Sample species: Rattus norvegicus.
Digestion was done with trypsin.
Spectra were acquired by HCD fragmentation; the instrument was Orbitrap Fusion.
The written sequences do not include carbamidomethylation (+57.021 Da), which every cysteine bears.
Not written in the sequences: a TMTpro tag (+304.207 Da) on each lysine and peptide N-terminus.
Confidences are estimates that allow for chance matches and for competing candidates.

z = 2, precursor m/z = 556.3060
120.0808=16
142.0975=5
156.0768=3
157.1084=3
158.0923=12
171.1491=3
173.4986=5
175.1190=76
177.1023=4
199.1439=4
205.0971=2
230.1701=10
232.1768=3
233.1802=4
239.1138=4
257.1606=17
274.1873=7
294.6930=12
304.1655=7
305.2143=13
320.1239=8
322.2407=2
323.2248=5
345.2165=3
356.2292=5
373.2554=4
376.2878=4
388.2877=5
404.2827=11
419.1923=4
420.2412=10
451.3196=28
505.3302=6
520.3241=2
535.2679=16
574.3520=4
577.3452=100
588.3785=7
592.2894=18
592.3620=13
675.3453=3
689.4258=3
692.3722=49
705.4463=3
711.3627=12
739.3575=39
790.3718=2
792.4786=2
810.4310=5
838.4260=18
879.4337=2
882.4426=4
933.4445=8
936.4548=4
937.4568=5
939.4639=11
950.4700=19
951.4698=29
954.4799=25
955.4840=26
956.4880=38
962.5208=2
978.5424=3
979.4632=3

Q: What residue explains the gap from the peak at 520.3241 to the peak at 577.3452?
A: The separation is 57.0211, consistent with glycine (G) at residue mass 57.0215.

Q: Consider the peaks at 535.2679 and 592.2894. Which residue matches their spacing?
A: Peak-to-peak difference 57.0215; matches glycine (G), residue mass 57.0215.

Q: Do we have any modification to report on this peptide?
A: Modifications to report: none.

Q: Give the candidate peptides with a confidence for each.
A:
1. DDGFVVR	99%

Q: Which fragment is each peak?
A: y1 = 175.12, y2 = 274.19, y3 = 373.26, y4 = 520.32, y5 = 577.35, y6 = 692.37, b1 = 420.24, b2 = 535.27, b3 = 592.29, b4 = 739.36, b5 = 838.43, y1-H2O = 157.11, y1-NH3 = 158.09, y2-NH3 = 257.16, y3-NH3 = 356.23, y6-NH3 = 675.35, a4 = 711.36, a5 = 810.43, int(VV-CO) = 171.15, int(GF-CO) = 177.10, int(VV) = 199.14, int(GF) = 205.10, int(GFV) = 304.17, int(DGF) = 320.12, int(DGFV) = 419.19, imm(F) = 120.08, intact tag = 305.21

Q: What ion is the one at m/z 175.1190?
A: The peak at m/z 175.1190 belongs to y1, i.e. the last residue (R), charge 1+.

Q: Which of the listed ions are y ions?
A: y1, y2, y3, y4, y5 and y6.